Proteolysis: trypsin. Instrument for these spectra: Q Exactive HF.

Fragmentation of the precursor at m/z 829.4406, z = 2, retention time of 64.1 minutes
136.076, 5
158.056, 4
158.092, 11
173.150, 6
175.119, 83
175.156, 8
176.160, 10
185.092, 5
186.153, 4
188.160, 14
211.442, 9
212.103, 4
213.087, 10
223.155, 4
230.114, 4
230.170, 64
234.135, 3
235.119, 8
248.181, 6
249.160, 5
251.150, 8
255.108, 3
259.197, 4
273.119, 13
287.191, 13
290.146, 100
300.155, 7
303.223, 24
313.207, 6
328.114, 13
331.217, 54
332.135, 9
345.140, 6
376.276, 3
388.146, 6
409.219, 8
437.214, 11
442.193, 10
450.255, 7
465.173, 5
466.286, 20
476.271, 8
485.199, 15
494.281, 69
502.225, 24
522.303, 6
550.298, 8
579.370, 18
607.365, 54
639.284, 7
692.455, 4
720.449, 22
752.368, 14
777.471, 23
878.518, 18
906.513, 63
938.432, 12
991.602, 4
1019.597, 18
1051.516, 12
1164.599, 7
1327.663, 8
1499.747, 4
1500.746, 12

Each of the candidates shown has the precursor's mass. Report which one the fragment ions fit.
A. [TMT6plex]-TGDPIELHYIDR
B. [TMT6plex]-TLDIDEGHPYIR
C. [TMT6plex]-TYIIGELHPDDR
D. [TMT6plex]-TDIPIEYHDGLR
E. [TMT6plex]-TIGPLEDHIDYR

C, that is, [TMT6plex]-TYIIGELHPDDR. Matched b and y ions: 4 for A, 3 for B, 16 for C, 3 for D and 3 for E.

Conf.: 99%
Ions assigned: 136.08 -> imm Y; 158.09 -> y1-NH3; 175.12 -> y1; 185.09 -> int(PD-CO); 213.09 -> int(PD); 223.16 -> int(LH-CO); 230.17 -> cleaved tag; 235.12 -> int(HP); 251.15 -> int(LH); 273.12 -> y2-NH3; 290.15 -> y2; 300.16 -> int(IGE); 303.22 -> a1; 328.11 -> int(PDD); 331.22 -> b1; 388.15 -> y3-NH3; 437.21 -> int(GELH); 465.17 -> int(HPDD); 466.29 -> a2; 476.27 -> b2-H2O; 485.20 -> y4-NH3; 494.28 -> b2; 502.23 -> y4; 579.37 -> a3; 607.37 -> b3; 639.28 -> y5; 692.46 -> a4; 720.45 -> b4; 752.37 -> y6; 777.47 -> b5; 878.52 -> a6; 906.51 -> b6; 938.43 -> y8; 991.60 -> a7; 1019.60 -> b7; 1051.52 -> y9; 1164.60 -> y10; 1327.66 -> y11